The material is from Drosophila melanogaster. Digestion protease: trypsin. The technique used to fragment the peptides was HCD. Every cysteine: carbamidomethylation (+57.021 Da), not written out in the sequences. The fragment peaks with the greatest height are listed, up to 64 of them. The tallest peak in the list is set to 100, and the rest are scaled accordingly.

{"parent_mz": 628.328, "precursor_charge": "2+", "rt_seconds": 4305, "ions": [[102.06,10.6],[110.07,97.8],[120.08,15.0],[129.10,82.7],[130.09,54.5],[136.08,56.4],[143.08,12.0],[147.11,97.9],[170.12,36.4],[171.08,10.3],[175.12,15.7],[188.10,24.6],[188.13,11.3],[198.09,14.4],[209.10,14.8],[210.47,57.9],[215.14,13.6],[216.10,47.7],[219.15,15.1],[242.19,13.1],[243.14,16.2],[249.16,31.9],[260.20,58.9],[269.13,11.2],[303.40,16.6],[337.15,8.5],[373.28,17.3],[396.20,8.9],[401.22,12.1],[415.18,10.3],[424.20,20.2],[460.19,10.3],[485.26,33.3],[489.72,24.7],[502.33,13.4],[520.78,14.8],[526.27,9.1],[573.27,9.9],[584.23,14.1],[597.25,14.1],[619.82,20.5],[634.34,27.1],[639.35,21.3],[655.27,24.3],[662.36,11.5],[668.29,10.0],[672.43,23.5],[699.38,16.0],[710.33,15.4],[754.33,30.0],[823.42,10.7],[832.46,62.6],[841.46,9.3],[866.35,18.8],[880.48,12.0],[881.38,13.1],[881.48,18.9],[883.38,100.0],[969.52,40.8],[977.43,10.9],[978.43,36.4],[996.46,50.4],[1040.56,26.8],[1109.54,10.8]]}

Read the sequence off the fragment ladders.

The precursor ion at m/z 628.328 carries charge 2+, so its neutral mass is 1254.641 Da.

y ladder (C-terminus first), start = water + proton (19.018):
y1 147.11: +128.09 = K
y2 260.20: +113.09 = L/I
y3 373.28: +113.08 = L/I
y4 502.33: +129.05 = E
y6 672.43: +170.10 = possibly A + V, or G + L/I
y7 832.46: +160.03 = C(+57.02)
y8 969.52: +137.06 = H
y9 1040.56: +71.04 = A
How far from the last y ion to MH+? 215.09 = possibly N + T, or Q + S

The b series is read from the N-terminus and starts from a proton (1.007):
b2 216.10: +215.09 = possibly N + T, or Q + S
b4 424.20: +208.10 = possibly A + H
b5 584.23: +160.03 = C(+57.02)
b6 655.27: +71.04 = A
b7 754.33: +99.06 = V
b8 883.38: +129.05 = E
b9 996.46: +113.08 = L/I
b10 1109.54: +113.08 = L/I
Mass difference, last b ion to MH+ minus H2O: 128.10 = K

That gives [215.09]AHCAVELLK; these steps do not settle the rest. L stands for leucine or isoleucine, which have the same mass.

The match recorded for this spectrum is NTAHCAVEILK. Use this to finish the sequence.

215.09 = NT (calculated 215.091)
Calculated mass 1254.639 Da; observed 1254.641 Da.

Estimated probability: 99%
Marked peaks: 147.11 is y(1) | 260.20 is y(2) | 373.28 is y(3) | 502.33 is y(4) | 672.43 is y(6) | 832.46 is y(7) | 969.52 is y(8) | 485.26 is y(8)^2+ | 1040.56 is y(9) | 520.78 is y(9)^2+ | 216.10 is b(2) | 424.20 is b(4) | 584.23 is b(5) | 655.27 is b(6) | 754.33 is b(7) | 883.38 is b(8) | 996.46 is b(9) | 1109.54 is b(10) | 129.10 is y(1)-H2O | 130.09 is y(1)-NH3 | 242.19 is y(2)-H2O | 198.09 is b(2)-H2O | 269.13 is b(3)-H2O | 866.35 is b(8)-NH3 | 188.10 is a(2) | 396.20 is a(4) | 619.82 is precursor-NH3^2+ | 209.10 is AH internal | 215.14 is EI-CO internal | 243.14 is EI internal | 460.19 is CAVE internal | 102.06 is immonium E | 110.07 is immonium H